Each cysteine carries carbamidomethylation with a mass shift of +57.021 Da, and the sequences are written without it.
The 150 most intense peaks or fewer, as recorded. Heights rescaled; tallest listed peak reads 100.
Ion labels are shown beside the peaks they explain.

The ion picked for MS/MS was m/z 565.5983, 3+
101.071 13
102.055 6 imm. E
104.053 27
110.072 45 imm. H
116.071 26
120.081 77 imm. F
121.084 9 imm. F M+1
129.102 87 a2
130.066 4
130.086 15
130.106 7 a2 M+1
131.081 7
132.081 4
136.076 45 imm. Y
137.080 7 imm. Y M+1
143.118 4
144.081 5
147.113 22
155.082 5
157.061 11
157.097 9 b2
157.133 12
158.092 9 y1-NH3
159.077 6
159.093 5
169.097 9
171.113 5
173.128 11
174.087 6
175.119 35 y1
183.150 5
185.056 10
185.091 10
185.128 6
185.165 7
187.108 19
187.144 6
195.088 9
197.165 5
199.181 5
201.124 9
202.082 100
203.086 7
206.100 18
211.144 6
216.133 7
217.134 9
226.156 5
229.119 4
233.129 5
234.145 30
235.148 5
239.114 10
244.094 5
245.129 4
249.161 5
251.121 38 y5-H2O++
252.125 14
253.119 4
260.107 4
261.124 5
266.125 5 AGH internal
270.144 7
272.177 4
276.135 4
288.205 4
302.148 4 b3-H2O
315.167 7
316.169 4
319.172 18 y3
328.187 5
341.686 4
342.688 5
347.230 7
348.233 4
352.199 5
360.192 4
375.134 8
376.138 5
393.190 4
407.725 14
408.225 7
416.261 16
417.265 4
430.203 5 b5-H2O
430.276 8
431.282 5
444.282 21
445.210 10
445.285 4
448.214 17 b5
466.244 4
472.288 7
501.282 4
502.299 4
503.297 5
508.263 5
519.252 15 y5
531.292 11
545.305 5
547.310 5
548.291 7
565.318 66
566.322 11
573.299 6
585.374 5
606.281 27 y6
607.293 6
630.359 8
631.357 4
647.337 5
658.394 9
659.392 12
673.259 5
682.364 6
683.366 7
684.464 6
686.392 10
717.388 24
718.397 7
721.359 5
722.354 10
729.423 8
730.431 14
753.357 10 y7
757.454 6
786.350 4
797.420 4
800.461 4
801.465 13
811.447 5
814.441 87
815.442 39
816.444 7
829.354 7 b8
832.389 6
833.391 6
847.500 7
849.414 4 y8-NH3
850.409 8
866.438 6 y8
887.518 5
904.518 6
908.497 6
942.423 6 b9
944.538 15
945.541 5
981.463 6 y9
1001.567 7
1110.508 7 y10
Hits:
#1 GVYAGHEDLFSAESGR (prob. 0.99)
Molecular formula: C73H107N21O26
Matched intensity: 29%
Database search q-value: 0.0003
Protein: tRNA (guanine(37)-N(1))-methyltransferase (trm5, F5HAU9)
Location: 383-398
Measured neutral mass: 1693.773 Da
Residues the ladder does not order: G1-V2, Y3-G5, A12-E13, S14-G15

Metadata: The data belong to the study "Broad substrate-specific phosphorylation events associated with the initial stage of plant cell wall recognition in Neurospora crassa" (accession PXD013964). Biological source: Neurospora crassa. The sample: strain: FGSC 2489; genotype: wild type; medium: Vogel's salts, pre-grown on 2% sucrose; treatment: glucomannodextrins; dose: 2 mM; time: 2 minute. The digesting enzyme was trypsin. Run on Q Exactive.